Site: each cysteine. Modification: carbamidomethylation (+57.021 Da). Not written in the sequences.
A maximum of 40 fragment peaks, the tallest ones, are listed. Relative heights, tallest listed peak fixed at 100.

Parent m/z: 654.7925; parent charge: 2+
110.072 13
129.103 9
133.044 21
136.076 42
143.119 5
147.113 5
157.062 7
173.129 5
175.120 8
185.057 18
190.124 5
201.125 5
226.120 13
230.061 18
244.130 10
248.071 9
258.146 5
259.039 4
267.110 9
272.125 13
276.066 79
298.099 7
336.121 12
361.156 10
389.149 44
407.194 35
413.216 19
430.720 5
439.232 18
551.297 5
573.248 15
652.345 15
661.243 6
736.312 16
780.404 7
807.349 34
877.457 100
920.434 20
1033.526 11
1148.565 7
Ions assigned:
- y1 +K, 147.113
- y3 +HE, 413.216
- y4 +C, 573.248
- y5 +Y, 736.312
- y6 +A, 807.349
- y7 +L, 920.434
- y8 +L, 1033.526
- b2 +CD, 276.066
- b3 +L, 389.149
- y1-H2O, 129.103
- y2-H2O, 258.146
- a1, 133.044
- a2, 248.071
- a3, 361.156
- HE internal, 267.110
- CH internal, 298.099
- imm H, 110.072
- imm Y, 136.076
Peptide call: CDLLAYCHEK (99%)
Formula: C55H85N15O18S2; Precursor mass error: +5.0 ppm; Source protein: tRNA threonylcarbamoyladenosine dehydratase (HMA1, A0A1D8PG18); Position in protein: 181-190; Stretches of unproven order: C1-D2, H8-E9

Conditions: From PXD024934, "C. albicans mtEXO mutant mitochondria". The specimen is from Candida albicans. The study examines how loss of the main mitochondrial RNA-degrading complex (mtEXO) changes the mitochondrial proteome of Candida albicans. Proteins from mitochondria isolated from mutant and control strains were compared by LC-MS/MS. Sample details: material: isolated mitochondria; extract: FASP trypsin digest. The digestion used trypsin. The measurements used LTQ Orbitrap Elite as the mass spectrometer and HCD for fragmentation.